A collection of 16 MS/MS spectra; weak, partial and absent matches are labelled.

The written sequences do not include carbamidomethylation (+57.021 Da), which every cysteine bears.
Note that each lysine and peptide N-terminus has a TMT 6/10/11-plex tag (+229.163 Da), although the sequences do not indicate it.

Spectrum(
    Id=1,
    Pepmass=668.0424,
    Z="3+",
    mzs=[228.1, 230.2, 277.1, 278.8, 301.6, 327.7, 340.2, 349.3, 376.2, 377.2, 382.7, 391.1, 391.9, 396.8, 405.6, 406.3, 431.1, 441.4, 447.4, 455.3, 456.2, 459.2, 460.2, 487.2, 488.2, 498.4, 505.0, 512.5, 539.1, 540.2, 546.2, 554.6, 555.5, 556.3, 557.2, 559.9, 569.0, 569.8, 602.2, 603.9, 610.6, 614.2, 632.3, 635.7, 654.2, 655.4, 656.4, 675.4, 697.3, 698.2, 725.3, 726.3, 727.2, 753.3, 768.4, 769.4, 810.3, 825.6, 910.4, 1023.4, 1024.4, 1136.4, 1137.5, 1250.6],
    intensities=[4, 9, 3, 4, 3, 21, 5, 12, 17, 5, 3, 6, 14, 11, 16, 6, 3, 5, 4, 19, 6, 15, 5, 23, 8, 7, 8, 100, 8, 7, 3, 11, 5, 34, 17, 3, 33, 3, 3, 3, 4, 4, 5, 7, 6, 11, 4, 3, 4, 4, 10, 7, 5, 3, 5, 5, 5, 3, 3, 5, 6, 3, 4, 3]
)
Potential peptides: {"EHGGSIVNIIVPT(+79.97)K": 0.99}
Explained intensity: 61%
Assignments: 230.2 [y2-H3PO4^2]; 278.8 [y3-H3PO4^2]; 327.7 [y3^2]; 349.3 [b5^2]; 376.2 [y1]; 377.2 [y1 iso1]; 396.8 [b6-H2O^2]; 405.6 [b6^2]; 441.4 [y6-H3PO4^2]; 455.3 [b7^2]; 459.2 [y2-H3PO4]; 460.2 [y2-H3PO4 iso1]; 498.4 [y7-H3PO4^2]; 512.5 [b8^2]; 556.3 [y3-H3PO4]; 569.0 [b9^2]; 654.2 [y3]; 655.4 [y4-H3PO4]; 656.4 [y4-H3PO4 iso1]; 697.3 [b5]; 725.3 [y11^2]; 753.3 [y4]; 768.4 [y5-H3PO4]; 810.3 [b6]

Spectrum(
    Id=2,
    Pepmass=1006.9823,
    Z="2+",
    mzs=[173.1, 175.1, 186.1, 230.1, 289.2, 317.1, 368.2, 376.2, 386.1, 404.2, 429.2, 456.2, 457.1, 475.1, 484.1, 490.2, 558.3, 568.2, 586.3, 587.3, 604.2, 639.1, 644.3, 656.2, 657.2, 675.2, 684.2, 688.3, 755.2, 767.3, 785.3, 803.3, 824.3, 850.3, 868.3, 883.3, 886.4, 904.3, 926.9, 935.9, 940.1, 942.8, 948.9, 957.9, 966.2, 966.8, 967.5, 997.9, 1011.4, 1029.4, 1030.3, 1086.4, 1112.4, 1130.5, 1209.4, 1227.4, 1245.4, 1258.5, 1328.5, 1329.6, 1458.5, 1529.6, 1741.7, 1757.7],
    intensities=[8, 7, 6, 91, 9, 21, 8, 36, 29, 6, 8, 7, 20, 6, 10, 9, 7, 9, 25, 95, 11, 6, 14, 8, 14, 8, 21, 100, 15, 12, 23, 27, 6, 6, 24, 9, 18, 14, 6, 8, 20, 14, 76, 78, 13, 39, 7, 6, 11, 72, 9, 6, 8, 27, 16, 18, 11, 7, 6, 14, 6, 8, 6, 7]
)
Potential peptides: {"SS(+79.97)AEAQTPEDTPNK": 0.95}
Explained intensity: 61%
Assignments: 289.2 [a1]; 317.1 [b1]; 376.2 [y1]; 386.1 [b2-H3PO4]; 456.2 [a2]; 457.1 [b3-H3PO4]; 484.1 [b2]; 490.2 [y2]; 586.3 [b4-H3PO4]; 587.3 [y3]; 656.2 [a4]; 657.2 [b5-H3PO4]; 684.2 [b4]; 688.3 [y4]; 755.2 [b5]; 785.3 [b6-H3PO4]; 803.3 [y5]; 883.3 [b6]; 886.4 [b7-H3PO4]; 957.9 [p-H3PO4^2]; 997.9 [p-H2O^2]; 1011.4 [y7-H2O]; 1029.4 [y7]; 1030.3 [y7 iso1]; 1112.4 [b9-H3PO4]; 1130.5 [y8]; 1227.4 [b10-H3PO4]; 1258.5 [y9]; 1328.5 [b11-H3PO4]; 1329.6 [y10]; 1458.5 [y11]; 1529.6 [y12]

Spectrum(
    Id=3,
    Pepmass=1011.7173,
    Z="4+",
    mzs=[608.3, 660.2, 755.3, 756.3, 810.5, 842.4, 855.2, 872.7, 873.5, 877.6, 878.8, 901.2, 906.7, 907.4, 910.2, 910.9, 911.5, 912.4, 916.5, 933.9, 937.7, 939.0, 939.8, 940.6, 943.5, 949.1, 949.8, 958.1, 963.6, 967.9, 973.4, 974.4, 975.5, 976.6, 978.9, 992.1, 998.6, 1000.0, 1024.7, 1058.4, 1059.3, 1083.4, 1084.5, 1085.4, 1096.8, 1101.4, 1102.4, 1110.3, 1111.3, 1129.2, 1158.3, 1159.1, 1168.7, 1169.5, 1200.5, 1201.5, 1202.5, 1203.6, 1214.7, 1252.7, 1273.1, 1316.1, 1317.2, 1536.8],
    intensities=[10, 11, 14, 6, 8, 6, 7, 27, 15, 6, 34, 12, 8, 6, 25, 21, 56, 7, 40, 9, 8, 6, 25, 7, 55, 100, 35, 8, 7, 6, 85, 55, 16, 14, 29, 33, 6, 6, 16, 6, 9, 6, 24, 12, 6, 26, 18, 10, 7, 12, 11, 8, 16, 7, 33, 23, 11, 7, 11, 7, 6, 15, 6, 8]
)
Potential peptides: {"SSGFFSS(+79.97)FEESDIENHLISGHNIVQPTDIEENR": 0.50, "SSGFFSSFEES(+79.97)DIENHLISGHNIVQPTDIEENR": 0.35, "SSGFFS(+79.97)SFEESDIENHLISGHNIVQPTDIEENR": 0.10}
Assignments under the best match: 608.3 [b4]; 660.2 [y5]; 755.3 [b5]; 756.3 [b5 iso1]; 842.4 [b6]; 877.6 [y23^3]; 911.5 [y16^2]; 949.1 [b23^3 or b24-H3PO4^3]; 963.6 [y25^3]; 967.9 [y17^2]; 973.4 [y8]; 974.4 [y8 iso1]; 992.1 [b25-H3PO4^3]; 1024.7 [b25^3]; 1058.4 [b8-H3PO4]; 1083.4 [y9-H2O]; 1101.4 [y9]; 1102.4 [y9 iso1]; 1129.2 [b28^3]; 1158.3 [y20^2]; 1168.7 [b18^2]; 1200.5 [y10]; 1201.5 [y10 iso1]; 1214.7 [y21^2]; 1316.1 [y23^2]

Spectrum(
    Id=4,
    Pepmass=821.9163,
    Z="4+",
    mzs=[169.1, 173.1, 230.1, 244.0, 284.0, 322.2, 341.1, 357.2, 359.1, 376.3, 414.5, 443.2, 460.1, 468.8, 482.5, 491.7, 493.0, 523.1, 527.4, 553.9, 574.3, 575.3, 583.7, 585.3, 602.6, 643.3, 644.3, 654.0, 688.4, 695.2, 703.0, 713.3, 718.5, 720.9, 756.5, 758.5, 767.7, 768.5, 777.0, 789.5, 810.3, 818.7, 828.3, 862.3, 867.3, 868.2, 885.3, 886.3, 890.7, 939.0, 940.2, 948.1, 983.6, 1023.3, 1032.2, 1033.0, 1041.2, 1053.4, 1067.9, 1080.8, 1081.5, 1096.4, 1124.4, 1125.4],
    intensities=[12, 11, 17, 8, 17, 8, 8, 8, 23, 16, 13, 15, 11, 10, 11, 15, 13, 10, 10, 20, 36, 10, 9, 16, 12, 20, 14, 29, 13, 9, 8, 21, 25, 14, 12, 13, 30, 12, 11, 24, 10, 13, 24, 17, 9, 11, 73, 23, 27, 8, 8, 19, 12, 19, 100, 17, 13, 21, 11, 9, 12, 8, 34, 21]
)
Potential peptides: {"EPEQDGPAAPADGSTVESLPRPLS(+79.97)PTK": 0.99}
Explained intensity: 47%
Assignments: 322.2 [y4-H3PO4^2]; 359.1 [b1]; 376.3 [y1]; 574.3 [y3]; 575.3 [y3 iso1]; 585.3 [b3]; 643.3 [y4-H3PO4]; 654.0 [y10-H3PO4^2]; 703.0 [y10^2]; 713.3 [b4]; 718.5 [y11-H3PO4^2]; 756.5 [y5-H3PO4]; 810.3 [b5-H2O]; 828.3 [b5]; 885.3 [b6]; 886.3 [b6 iso1]; 890.7 [y15-H3PO4^2]; 948.1 [y16-H3PO4^2]; 983.6 [y17-H3PO4^2]; 1041.2 [b19^2]; 1053.4 [b8]; 1081.5 [y18^2]; 1096.4 [a9]; 1124.4 [b9]; 1125.4 [b9 iso1]

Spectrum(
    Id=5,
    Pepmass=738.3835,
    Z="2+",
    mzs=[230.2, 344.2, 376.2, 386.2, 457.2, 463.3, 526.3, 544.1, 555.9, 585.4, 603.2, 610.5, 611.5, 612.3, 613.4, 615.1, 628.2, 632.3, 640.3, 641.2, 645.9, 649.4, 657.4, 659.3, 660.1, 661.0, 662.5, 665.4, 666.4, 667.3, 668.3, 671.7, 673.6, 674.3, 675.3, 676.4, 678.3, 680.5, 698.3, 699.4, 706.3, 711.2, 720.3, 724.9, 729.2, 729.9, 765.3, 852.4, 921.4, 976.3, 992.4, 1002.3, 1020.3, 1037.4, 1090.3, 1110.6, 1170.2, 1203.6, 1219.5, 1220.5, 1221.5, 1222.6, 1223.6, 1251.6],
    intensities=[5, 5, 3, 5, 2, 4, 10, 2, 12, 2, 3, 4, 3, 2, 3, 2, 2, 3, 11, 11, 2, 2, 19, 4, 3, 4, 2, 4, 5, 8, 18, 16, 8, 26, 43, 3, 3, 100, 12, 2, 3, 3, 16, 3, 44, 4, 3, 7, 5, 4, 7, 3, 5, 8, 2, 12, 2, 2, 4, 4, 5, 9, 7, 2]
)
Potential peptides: {"RAS(+79.97)SSGSASK": 0.80, "RASS(+79.97)SGSASK": 0.20}
Assignments under the best match: 376.2 [y1]; 386.2 [b1]; 457.2 [b2]; 463.3 [y2]; 526.3 [b3-H3PO4]; 613.4 [b4-H3PO4]; 678.3 [y5]; 711.2 [b4]; 729.2 [p-H2O^2]; 765.3 [y6]; 852.4 [y7]; 921.4 [y8-H3PO4]; 992.4 [y9-H3PO4]

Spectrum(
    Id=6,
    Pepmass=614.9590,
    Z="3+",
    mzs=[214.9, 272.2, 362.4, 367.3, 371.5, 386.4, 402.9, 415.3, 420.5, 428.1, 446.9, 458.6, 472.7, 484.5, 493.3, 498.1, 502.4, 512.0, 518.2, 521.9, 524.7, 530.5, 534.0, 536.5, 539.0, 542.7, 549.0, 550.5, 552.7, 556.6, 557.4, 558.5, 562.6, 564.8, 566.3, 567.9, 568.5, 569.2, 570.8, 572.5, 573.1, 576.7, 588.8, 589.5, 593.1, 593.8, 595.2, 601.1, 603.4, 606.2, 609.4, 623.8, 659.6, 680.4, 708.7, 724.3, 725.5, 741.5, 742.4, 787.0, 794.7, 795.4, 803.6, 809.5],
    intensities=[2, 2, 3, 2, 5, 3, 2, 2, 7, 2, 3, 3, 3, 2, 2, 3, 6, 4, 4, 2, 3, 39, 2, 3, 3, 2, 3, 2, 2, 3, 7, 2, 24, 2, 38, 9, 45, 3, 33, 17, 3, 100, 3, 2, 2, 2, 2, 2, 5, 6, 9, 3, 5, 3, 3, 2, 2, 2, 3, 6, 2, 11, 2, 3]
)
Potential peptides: {"RNSSSSSS(+79.97)PSERPR": 0.55, "RNS(+79.97)SSSSSPSERPR": 0.15, "RNSSSS(+79.97)SSPSERPR": 0.05, "RNSSSSS(+79.97)SPSERPR": 0.05, "anything else": 0.20}
Assignments under the best match: 272.2 [y2]; 557.4 [y4]; 558.5 [y4 iso1]

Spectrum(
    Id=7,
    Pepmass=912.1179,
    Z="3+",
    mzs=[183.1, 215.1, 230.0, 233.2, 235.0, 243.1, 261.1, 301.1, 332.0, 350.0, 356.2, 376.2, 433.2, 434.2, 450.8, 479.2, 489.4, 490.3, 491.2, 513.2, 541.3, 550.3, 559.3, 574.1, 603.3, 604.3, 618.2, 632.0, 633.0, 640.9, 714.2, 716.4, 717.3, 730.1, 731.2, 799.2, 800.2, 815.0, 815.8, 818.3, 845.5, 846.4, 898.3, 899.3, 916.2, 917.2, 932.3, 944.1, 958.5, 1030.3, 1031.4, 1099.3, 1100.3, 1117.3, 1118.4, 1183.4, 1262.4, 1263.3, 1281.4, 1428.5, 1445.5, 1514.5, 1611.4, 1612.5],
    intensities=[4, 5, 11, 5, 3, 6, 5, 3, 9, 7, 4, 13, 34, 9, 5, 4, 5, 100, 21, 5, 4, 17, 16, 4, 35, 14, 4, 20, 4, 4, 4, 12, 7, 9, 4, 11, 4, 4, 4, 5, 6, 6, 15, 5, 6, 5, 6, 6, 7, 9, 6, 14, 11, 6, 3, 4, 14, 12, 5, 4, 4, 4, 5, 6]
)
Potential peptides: {"GS(+79.97)FESVNSYFDSFLELLGGK": 0.98}
Explained intensity: 70%
Assignments: 356.2 [b2-H3PO4]; 376.2 [y1]; 433.2 [y2]; 434.2 [y2 iso1]; 490.3 [y3]; 491.2 [y3 iso1]; 559.3 [b8^2]; 603.3 [y4]; 604.3 [y4 iso1]; 714.2 [b10^2]; 716.4 [y5]; 717.3 [y5 iso1]; 730.1 [b4]; 731.2 [b4 iso1]; 799.2 [b5-H2O]; 800.2 [b5-H2O iso1]; 818.3 [b6-H3PO4]; 845.5 [y6]; 898.3 [b6-H2O]; 899.3 [b6-H2O iso1]; 916.2 [b6]; 932.3 [b7-H3PO4]; 958.5 [y7]; 1030.3 [b7]; 1031.4 [b7 iso1]; 1099.3 [b8-H2O]; 1100.3 [b8-H2O iso1]; 1117.3 [b8]; 1118.4 [b8 iso1]; 1262.4 [b9-H2O]; 1263.3 [b9-H2O iso1]; 1612.5 [b12-NH3]

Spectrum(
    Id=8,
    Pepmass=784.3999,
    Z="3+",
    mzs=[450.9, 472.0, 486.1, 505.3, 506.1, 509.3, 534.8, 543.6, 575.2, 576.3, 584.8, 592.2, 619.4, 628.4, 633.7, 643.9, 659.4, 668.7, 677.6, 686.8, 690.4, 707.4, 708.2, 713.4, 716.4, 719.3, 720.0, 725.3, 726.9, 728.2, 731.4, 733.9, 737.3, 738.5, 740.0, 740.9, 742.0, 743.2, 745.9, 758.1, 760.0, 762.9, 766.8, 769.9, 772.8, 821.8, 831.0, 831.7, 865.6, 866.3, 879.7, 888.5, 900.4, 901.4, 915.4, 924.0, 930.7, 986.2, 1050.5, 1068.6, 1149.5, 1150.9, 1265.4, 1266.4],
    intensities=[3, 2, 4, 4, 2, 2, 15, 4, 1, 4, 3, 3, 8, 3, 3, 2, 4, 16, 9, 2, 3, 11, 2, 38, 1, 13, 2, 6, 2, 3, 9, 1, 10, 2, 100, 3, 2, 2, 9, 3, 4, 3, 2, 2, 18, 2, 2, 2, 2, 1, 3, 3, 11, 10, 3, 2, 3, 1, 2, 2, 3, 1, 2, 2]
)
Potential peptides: {"KSS(+79.97)TGS(+79.97)PTSPLNAEK": 0.20, "KSSTGS(+79.97)PTS(+79.97)PLNAEK": 0.20, "KS(+79.97)STGS(+79.97)PTSPLNAEK": 0.15, "KSS(+79.97)TGSPTS(+79.97)PLNAEK": 0.15, "anything else": 0.30}
Assignments under the best match: 505.3 [y2]; 506.1 [y2 iso1]; 534.8 [b6-H3PO4^2]; 576.3 [y3]; 633.7 [b8-H3PO4^2]; 677.6 [b9-H3PO4^2]; 690.4 [y4]; 707.4 [y12-H3PO4^2]; 888.5 [b12^2]; 900.4 [y6]; 924.0 [b13^2]; 1149.5 [b6-NH3]

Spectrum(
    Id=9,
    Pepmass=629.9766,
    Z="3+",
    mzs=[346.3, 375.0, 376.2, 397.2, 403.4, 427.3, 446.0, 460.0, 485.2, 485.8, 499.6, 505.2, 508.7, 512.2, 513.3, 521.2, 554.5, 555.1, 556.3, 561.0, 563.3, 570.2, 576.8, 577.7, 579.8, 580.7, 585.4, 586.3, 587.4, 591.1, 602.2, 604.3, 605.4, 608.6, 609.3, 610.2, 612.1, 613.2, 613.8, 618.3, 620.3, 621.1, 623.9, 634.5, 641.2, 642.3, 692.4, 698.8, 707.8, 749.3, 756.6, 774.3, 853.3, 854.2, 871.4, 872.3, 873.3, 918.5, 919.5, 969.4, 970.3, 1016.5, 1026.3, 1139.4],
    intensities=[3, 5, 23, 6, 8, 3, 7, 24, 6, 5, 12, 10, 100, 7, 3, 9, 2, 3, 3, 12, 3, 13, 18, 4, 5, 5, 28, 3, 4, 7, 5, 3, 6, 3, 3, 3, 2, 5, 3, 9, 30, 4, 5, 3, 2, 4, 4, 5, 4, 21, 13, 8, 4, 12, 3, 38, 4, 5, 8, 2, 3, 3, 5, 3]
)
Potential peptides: {"LTS(+79.97)CTPGLEDEK": 0.70, "LT(+79.97)SCTPGLEDEK": 0.25}
Assignments under the best match: 376.2 [y1]; 460.0 [y6^2]; 485.2 [b6^2]; 499.6 [y7-H2O^2]; 505.2 [y2]; 508.7 [y7^2]; 521.2 [b8-H3PO4^2]; 570.2 [b8^2]; 620.3 [y3]; 621.1 [y3 iso1]; 692.4 [b10^2]; 707.8 [b11-H3PO4^2]; 749.3 [y4]; 756.6 [b11^2]; 774.3 [b5-H3PO4]; 854.2 [b5-H2O]; 871.4 [b6-H3PO4]; 872.3 [b5]; 873.3 [b5 iso1]; 919.5 [y6]; 969.4 [b6]; 1016.5 [y7]; 1026.3 [b7]; 1139.4 [b8]

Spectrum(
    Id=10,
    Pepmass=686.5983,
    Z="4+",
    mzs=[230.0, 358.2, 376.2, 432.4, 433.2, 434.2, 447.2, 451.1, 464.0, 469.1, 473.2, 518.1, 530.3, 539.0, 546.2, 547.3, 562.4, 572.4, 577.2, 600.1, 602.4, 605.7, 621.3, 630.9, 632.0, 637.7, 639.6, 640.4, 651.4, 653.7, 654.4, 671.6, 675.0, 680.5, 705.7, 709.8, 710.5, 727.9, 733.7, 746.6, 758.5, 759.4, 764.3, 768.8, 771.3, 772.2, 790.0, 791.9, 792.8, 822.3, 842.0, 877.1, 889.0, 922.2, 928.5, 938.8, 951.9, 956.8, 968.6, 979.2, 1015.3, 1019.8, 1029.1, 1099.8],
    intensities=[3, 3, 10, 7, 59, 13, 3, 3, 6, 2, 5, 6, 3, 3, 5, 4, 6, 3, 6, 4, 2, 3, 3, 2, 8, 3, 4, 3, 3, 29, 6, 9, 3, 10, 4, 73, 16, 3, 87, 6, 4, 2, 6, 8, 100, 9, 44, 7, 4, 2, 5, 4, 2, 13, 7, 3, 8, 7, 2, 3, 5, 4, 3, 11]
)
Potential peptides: none found

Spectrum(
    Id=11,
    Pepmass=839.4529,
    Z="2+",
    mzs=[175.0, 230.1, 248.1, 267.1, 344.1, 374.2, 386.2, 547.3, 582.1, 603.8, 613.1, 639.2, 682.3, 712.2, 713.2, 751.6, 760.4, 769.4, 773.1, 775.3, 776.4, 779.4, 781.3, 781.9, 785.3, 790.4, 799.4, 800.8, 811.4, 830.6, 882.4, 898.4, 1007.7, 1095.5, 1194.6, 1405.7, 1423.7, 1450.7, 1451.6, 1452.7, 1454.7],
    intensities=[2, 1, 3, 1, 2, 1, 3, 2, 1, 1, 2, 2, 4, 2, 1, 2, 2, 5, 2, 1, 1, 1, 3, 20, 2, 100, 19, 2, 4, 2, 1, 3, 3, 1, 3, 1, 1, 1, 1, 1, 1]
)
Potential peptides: {"RVQS(+79.97)SPNLLAAGR": 0.70, "RVQSS(+79.97)PNLLAAGR": 0.30}
Assignments under the best match: 175.0 [y1]; 374.2 [y4]; 386.2 [b1]; 639.2 [b10-H3PO4^2]; 682.3 [b4-H3PO4]; 769.4 [b5-H3PO4]; 790.4 [p-H3PO4^2]; 811.4 [y8]; 898.4 [y9]; 1095.5 [y11-H3PO4]; 1194.6 [y12-H3PO4]; 1405.7 [b12-H3PO4]

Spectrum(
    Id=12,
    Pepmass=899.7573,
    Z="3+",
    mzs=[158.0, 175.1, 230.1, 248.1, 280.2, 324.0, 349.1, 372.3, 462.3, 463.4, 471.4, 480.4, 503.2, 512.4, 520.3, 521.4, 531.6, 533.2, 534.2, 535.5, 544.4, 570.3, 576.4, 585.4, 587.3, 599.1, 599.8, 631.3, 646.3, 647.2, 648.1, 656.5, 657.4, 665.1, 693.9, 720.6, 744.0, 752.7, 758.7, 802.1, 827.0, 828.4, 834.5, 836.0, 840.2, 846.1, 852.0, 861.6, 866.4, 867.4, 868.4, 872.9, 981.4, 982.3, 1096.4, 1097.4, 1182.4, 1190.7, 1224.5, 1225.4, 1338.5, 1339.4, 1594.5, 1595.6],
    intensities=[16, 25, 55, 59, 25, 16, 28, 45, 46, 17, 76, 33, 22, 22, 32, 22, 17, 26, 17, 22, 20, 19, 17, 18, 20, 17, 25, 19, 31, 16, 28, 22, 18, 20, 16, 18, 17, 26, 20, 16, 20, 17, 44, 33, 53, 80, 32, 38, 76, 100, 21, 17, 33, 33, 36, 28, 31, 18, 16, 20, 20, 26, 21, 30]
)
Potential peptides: {"KSS(+79.97)M(+15.99)DGAQNQDDGYLALSSR": 0.70, "KS(+79.97)SM(+15.99)DGAQNQDDGYLALSSR": 0.25}
Assignments under the best match: 158.0 [y1-NH3]; 175.1 [y1]; 349.1 [y3]; 372.3 [b3-H3PO4^2]; 462.3 [y4]; 463.4 [y4 iso1]; 503.2 [b5-H3PO4^2]; 533.2 [y5]; 587.3 [b1]; 631.3 [b8-H3PO4^2]; 646.3 [y6]; 647.2 [y6 iso1]; 866.4 [y8]; 981.4 [y9]; 1096.4 [y10]; 1097.4 [y10 iso1]; 1224.5 [y11]; 1338.5 [y12]; 1594.5 [y15]

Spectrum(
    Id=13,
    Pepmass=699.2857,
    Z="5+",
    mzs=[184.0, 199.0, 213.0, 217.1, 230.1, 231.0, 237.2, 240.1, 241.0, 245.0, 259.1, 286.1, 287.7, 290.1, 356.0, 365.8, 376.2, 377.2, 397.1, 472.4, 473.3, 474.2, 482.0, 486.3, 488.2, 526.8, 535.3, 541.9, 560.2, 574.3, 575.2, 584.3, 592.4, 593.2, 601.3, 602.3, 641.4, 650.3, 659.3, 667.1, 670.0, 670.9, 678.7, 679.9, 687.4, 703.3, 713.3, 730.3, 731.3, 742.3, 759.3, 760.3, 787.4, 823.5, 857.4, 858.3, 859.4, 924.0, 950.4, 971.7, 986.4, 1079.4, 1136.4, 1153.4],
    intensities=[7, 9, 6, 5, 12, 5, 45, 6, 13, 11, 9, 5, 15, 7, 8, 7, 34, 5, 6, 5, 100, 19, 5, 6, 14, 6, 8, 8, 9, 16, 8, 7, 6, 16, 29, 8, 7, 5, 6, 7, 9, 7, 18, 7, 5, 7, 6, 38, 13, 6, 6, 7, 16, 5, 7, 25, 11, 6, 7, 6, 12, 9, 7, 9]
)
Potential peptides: unassigned

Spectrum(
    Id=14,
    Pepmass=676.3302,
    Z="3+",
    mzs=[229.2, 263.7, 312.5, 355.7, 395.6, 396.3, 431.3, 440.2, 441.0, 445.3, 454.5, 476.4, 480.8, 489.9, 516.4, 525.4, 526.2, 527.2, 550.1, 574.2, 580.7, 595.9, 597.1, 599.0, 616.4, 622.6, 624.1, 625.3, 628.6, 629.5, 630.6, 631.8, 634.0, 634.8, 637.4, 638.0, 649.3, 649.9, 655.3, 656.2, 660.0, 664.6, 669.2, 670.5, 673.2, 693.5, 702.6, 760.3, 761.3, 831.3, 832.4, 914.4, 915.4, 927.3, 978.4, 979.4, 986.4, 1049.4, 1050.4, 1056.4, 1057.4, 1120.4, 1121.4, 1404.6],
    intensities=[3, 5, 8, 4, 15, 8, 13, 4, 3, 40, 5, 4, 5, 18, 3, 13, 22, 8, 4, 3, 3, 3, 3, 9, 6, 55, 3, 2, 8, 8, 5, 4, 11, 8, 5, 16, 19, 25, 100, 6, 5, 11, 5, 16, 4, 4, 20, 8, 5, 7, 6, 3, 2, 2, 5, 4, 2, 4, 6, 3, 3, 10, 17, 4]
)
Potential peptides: {"ARS(+79.97)PSVAAM(+15.99)ASPQLCR": 0.95}
Explained intensity: 53%
Assignments: 229.2 [b2^2]; 263.7 [b3-H3PO4^2]; 355.7 [b5-H3PO4^2]; 431.3 [y3-NH3]; 445.3 [b6-H2O^2]; 454.5 [b6^2]; 476.4 [b8-H3PO4^2]; 489.9 [y8^2 or b7^2]; 525.4 [y9^2 or b8^2]; 526.2 [b3-H3PO4]; 527.2 [b3-H3PO4 iso1]; 550.1 [b9-H3PO4^2]; 599.0 [b9^2]; 628.6 [b11-H3PO4^2]; 634.0 [b10^2]; 655.3 [y5-H2O]; 656.2 [y5-H2O iso1]; 670.5 [p-H2O^3]; 673.2 [y5]; 702.6 [y13^2]; 760.3 [y6]; 761.3 [y6 iso1]; 831.3 [y7]; 1120.4 [y10]

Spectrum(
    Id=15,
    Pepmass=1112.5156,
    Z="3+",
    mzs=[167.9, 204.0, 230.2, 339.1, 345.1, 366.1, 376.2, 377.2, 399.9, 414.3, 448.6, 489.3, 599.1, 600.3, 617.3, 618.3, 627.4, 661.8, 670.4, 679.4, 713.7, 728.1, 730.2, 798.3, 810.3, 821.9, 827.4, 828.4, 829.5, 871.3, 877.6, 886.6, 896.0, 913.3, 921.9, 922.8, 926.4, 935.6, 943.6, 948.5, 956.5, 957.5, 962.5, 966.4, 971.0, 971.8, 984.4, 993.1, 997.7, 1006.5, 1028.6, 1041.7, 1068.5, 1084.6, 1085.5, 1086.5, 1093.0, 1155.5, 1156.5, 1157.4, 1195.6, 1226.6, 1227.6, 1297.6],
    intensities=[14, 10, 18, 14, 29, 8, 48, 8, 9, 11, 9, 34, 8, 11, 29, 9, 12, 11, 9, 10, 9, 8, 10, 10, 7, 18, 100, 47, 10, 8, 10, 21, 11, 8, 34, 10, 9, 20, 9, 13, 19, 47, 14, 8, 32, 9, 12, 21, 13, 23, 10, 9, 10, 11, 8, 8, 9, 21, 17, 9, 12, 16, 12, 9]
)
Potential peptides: {"DIRS(+79.97)DVEESDSS(+79.97)EEAAAAQEPLQLK": 0.45, "DIRS(+79.97)DVEESDS(+79.97)SEEAAAAQEPLQLK": 0.30, "DIRS(+79.97)DVEES(+79.97)DSSEEAAAAQEPLQLK": 0.15}
Assignments under the best match: 345.1 [b1]; 376.2 [y1]; 377.2 [y1 iso1]; 399.9 [b5-H3PO4^2]; 414.3 [y5^2]; 489.3 [y2]; 600.3 [y3-NH3]; 617.3 [y3]; 618.3 [y3 iso1]; 627.4 [b8^2]; 679.4 [b10-H3PO4^2]; 798.3 [b5-H3PO4]; 810.3 [y5-NH3]; 827.4 [y5]; 828.4 [y5 iso1]; 871.3 [b13-H3PO4^2]; 935.6 [b14-H3PO4^2]; 956.5 [y6]; 971.0 [b15-H3PO4^2]; 984.4 [b14^2]; 993.1 [y17-H3PO4^2]; 1006.5 [b16-H3PO4^2]; 1084.6 [y7]; 1085.5 [y7 iso1]; 1155.5 [b8-H3PO4 or y8]; 1226.6 [y9]; 1227.6 [y9 iso1]; 1297.6 [y10]

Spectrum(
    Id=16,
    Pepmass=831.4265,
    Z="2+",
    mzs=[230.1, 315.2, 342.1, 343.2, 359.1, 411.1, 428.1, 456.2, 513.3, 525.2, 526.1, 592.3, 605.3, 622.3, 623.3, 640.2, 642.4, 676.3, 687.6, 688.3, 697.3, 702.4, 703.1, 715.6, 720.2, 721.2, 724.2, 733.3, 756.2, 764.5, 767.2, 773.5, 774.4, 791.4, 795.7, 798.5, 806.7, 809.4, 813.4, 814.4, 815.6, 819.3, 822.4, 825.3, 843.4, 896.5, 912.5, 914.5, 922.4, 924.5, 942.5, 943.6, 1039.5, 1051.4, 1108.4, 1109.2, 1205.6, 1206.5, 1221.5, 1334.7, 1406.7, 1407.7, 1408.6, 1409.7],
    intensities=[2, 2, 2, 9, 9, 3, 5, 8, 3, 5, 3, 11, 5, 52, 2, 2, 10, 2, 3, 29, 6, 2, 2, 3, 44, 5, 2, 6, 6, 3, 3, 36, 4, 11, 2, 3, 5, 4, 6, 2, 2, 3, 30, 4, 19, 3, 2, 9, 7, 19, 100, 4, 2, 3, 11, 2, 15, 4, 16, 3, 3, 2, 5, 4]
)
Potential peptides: {"LLGENSVPPS(+79.97)PSR": 0.98}
Explained intensity: 66%
Assignments: 315.2 [a1]; 342.1 [y3-NH3]; 343.2 [b1]; 359.1 [y3]; 428.1 [y4-H3PO4]; 456.2 [b2]; 513.3 [b3]; 525.2 [y5-H3PO4]; 605.3 [y5-H2O]; 622.3 [y6-H3PO4]; 642.4 [b4]; 720.2 [y6]; 819.3 [y7]; 822.4 [p-H2O^2]; 825.3 [b6-H2O]; 843.4 [b6]; 914.5 [a7]; 922.4 [y9-H3PO4]; 924.5 [b7-H2O]; 942.5 [b7]; 943.6 [b7 iso1]; 1039.5 [b8]; 1051.4 [y10-H3PO4]; 1108.4 [y11-H3PO4]; 1205.6 [b10-H3PO4]; 1221.5 [y12-H3PO4]

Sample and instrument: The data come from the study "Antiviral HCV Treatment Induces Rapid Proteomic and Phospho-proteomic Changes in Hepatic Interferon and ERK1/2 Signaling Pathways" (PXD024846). Source organism: Homo sapiens. The peptides were measured on Orbitrap Fusion. Fragment tolerance: 0.5 m/z.